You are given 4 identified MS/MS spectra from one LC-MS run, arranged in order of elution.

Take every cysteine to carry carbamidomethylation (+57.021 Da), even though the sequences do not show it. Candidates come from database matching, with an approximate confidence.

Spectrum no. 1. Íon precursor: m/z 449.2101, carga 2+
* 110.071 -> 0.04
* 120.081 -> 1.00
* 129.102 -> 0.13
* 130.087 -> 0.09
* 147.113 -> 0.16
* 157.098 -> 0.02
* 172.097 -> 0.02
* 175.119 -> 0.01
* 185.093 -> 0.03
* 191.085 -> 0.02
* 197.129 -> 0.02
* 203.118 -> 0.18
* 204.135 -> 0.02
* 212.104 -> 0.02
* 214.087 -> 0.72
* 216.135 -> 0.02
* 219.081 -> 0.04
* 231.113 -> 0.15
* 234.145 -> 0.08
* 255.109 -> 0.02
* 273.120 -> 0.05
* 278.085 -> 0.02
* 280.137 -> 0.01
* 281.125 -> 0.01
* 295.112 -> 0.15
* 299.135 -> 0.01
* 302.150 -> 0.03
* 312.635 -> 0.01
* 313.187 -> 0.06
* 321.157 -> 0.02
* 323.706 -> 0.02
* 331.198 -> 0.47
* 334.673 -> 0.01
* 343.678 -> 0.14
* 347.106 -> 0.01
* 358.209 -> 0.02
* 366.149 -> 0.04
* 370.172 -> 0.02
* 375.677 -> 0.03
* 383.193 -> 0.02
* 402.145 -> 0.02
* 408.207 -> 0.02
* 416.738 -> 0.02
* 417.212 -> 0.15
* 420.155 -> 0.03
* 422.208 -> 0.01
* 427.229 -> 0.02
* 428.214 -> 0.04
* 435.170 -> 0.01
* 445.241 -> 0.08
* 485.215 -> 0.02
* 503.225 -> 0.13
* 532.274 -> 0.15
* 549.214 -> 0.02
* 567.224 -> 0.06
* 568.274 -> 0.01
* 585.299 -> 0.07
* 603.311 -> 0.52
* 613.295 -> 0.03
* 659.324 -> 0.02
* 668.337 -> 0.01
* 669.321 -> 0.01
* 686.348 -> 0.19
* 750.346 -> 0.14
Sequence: FM(+15.99)ASNPSK
Confidence in the match: 99%
Competing matches: nothing close
What each peak is: immonium F (120.081); y1-H2O+ (129.102); y1-NH3+ (130.087); y1+ (147.113); int PS-CO (157.098); int PS (185.093); int M(+15.99)A-CO (191.085); int NP (212.104); y2-H2O+ (216.135); int M(+15.99)A (219.081); b2-CH4SO+ (231.113); y2+ (234.145); int ASN-H2O (255.109); int ASN (273.120); int SNP-H2O (281.125); b2+ (295.112); int SNP (299.135); b3-CH4SO+ (302.150); y3-H2O+ (313.187); y3+ (331.198); y7-CH4SO++ (343.678); b3+ (366.149); int ASNP (370.172); y7++ (375.677); precursor-CH4SO++ (417.212); int M(+15.99)ASN (420.155); y4-H2O+ (427.229); y4-NH3+ (428.214); b4-H2O+ (435.170); y4+ (445.241); b5-CH4SO+ (503.225); y5+ (532.274); b5-H2O+ (549.214); b5+ (567.224); y6-H2O+ (585.299); y6+ (603.311); y7-CH4SO+ (686.348); y7+ (750.346)

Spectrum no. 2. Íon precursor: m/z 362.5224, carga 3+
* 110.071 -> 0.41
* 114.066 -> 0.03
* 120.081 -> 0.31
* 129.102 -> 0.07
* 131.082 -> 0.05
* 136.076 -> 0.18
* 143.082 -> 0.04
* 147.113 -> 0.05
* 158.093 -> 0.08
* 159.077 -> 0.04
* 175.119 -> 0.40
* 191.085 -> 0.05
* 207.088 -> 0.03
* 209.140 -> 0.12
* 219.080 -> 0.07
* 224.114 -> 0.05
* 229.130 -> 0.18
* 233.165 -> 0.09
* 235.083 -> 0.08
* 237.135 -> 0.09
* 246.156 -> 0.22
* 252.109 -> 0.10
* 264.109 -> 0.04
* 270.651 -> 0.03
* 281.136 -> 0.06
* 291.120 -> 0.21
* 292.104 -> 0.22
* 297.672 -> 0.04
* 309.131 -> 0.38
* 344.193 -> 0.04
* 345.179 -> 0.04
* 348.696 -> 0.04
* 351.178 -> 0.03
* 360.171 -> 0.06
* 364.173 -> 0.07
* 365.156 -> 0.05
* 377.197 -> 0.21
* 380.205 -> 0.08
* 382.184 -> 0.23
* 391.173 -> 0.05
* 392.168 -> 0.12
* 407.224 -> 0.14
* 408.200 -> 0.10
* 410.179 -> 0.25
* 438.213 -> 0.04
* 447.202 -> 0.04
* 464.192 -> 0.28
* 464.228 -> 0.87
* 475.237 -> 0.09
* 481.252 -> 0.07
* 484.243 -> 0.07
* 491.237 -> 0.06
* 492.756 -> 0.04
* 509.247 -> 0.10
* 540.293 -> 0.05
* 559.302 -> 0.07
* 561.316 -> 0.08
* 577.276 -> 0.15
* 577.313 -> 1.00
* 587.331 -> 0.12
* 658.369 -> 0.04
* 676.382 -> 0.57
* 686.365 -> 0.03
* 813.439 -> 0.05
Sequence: TGNHVLSMAR
Confidence in the match: 99%
Competing matches: nothing close
What each peak is: immonium H (110.071); a2+ (131.082); y1-NH3+ (158.093); b2+ (159.077); y1+ (175.119); int SM-CO (191.085); int HV-CO (209.140); int SM (219.080); int NH-CO (224.114); y2-NH3+ (229.130); int HV (237.135); y2+ (246.156); int NH (252.109); int GNH (309.131); int NHV (351.178); y3-NH3+ (360.171); y3+ (377.197); a4+ (382.184); b4-H2O+ (392.168); y7++ (407.224); int GNHV (408.200); b4+ (410.179); y4-NH3+ (447.202); y4+ (464.228); a5+ (481.252); y9-NH3++ (484.243); b5-H2O+ (491.237); y9++ (492.756); b5+ (509.247); y5-H2O+ (559.302); y5+ (577.313); y6-H2O+ (658.369); y6+ (676.382); y7+ (813.439)

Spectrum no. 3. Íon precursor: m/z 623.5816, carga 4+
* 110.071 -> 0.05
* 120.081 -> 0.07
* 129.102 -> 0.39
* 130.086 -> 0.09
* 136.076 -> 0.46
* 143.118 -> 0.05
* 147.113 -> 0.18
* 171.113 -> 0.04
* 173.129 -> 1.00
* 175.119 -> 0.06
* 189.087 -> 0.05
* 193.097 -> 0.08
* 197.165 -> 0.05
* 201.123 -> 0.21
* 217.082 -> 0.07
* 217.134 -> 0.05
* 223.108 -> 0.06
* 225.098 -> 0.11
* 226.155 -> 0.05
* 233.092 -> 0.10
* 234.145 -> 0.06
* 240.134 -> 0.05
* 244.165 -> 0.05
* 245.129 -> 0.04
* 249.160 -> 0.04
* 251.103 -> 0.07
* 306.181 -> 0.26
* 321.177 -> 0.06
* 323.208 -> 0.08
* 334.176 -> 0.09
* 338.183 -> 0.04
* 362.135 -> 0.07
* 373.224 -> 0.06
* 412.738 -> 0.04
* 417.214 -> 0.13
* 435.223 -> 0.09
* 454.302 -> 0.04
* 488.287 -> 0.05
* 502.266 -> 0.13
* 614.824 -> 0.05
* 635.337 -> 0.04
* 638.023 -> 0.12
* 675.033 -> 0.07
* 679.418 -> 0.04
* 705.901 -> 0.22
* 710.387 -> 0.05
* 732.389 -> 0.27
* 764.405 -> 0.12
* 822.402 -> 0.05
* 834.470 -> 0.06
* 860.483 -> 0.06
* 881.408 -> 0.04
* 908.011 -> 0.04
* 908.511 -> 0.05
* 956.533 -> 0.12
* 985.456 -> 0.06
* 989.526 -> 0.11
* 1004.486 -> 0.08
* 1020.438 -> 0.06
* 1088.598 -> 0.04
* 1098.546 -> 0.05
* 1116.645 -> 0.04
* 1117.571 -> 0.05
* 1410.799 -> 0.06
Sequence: SLYSEPFKEPPKVEKPSVQSSK
Confidence in the match: 99%
Competing matches: nothing close
What each peak is: immonium F (120.081); y1-H2O+ (129.102); y1-NH3+ (130.086); immonium Y (136.076); y1+ (147.113); a2+ (173.129); int SE-CO (189.087); b2+ (201.123); int SE (217.082); int PF-CO (217.134); int YS-CO (223.108); int PK (226.155); int YS-H2O (233.092); y2+ (234.145); int PF (245.129); int YS (251.103); y3+ (321.177); int PPK (323.208); int PFK (373.224); int EPFK (502.266); y6+ (635.337); y17+++ (638.023); int PPKVEK (679.418); y13++ (705.901); y7+ (732.389); y20+++ (764.405); y15++ (834.470); y8+ (860.483); y16++ (908.011); y16++ isotope (908.511); y17++ (956.533); y9+ (989.526); y10+ (1088.598); y13+ (1410.799)

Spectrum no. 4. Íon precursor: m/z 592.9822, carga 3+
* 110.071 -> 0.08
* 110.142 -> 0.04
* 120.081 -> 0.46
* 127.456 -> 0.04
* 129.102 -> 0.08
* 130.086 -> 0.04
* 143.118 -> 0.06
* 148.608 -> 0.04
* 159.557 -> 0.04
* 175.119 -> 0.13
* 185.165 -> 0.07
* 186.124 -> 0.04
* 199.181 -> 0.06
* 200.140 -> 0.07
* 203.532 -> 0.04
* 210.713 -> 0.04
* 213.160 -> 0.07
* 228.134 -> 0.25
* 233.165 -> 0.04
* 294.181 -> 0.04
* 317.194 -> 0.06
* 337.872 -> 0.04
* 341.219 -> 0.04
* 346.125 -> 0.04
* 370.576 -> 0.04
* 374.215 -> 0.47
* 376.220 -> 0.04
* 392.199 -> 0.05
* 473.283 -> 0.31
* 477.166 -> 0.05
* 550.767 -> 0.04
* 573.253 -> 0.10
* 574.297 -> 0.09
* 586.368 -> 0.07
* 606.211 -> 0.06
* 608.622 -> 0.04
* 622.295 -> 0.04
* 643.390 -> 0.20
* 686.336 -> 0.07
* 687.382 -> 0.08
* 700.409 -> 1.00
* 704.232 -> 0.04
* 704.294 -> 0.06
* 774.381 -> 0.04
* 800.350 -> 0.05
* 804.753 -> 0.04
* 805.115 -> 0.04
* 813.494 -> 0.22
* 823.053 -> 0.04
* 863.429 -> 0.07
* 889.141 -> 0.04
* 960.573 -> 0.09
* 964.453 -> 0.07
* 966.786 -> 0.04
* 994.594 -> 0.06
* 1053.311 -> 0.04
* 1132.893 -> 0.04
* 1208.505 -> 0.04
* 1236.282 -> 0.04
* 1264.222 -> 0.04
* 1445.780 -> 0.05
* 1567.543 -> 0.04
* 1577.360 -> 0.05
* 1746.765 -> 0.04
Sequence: LNLDTEMFIGGLVGAAR
Confidence in the match: 99%
Competing matches: nothing close
What each peak is: immonium F (120.081); y1+ (175.119); int LV-CO (185.165); a2+ (200.140); int LV (213.160); b2+ (228.134); y3+ (317.194); b3+ (341.219); int DTE (346.125); y4+ (374.215); int MFI (392.199); y5+ (473.283); int DTEM (477.166); y6+ (586.368); y7+ (643.390); b6+ (686.336); y8+ (700.409); b7-NH3+ (800.350); y9+ (813.494); b8+ (964.453)

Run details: The sample originates from Homo sapiens. Recorded for this sample: clinical group: histologically normal; time: adult; material: frontal cortex; extract: basic reversed-phase peptide fractionation; method: basic reversed-phase fractionation, LTQ Orbitrap Elite; fraction: 06. The proteins were cleaved with trypsin. Ion dissociation was performed by HCD.